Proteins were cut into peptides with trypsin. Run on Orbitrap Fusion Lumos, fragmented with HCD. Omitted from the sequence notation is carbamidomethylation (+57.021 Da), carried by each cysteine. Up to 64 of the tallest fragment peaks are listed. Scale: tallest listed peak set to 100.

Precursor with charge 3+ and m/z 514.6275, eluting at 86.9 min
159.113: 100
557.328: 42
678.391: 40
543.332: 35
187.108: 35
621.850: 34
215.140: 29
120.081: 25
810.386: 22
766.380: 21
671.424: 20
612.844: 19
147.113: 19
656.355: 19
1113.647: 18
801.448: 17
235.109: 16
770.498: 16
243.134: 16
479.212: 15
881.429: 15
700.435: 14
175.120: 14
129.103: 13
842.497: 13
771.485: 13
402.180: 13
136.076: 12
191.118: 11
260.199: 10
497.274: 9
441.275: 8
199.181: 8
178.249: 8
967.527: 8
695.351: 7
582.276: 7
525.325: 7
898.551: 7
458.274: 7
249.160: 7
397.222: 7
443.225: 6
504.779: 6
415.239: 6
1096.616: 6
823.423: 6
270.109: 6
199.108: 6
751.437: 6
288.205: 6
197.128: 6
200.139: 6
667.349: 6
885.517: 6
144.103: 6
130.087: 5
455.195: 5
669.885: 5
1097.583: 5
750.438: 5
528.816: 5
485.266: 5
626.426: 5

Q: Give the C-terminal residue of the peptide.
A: Lysine (K)

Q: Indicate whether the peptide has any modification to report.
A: No, nothing to report.

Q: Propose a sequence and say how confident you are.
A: SVLEGGTQVKPWLK (confident)

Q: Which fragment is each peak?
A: y(1)-H2O (129.103), y(1)-NH3 (130.087), y(1) (147.113), a(2) (159.113), b(2) (187.108), int. LE-CO (215.140), int. LE (243.134), y(2) (260.199), y(4)-H2O (525.325), y(9)++ (528.816), y(4) (543.332), y(10)++ (557.328), y(11)-H2O++ (612.844), y(11)++ (621.850), y(12)-NH3++ (669.885), y(5) (671.424), y(12)++ (678.391), y(6) (770.498), y(7) (898.551), b(11) (1096.616), y(10) (1113.647)

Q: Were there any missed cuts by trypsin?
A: No missed sites.

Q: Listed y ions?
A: y1, y2, y4, y5, y6, y7, y9, y10, y11 and y12.